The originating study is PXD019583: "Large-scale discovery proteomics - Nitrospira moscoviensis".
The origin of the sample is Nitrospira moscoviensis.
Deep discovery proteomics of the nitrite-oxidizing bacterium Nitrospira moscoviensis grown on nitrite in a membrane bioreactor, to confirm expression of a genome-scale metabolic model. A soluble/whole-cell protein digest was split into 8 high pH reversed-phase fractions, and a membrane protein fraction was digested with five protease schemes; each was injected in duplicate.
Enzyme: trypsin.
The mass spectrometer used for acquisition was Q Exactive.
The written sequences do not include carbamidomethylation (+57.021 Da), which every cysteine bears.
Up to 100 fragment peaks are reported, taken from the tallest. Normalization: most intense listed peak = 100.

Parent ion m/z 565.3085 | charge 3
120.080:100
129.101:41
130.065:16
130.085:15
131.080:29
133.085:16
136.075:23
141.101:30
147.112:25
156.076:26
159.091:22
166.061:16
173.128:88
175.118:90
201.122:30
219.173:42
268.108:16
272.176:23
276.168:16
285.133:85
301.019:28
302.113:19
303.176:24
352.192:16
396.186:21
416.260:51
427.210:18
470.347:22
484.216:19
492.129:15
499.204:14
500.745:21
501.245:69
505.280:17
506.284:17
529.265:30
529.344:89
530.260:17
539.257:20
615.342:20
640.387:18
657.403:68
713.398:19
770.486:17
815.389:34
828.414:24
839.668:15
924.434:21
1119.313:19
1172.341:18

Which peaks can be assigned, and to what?
immonium F at 120.080, y1+ at 175.118, y4+ at 529.344, b2+ at 285.133, y5+ at 657.403, y3+ at 416.260, y2+ at 303.176, int. PPSN at 396.186, b8+ at 924.434, y6+ at 770.486

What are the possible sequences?
1) FHPFPPSNLQLIQR 99%

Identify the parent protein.
Response regulatory domain-containing protein (NITMOv2_3912, A0A0K2GH57), residues 3 to 16.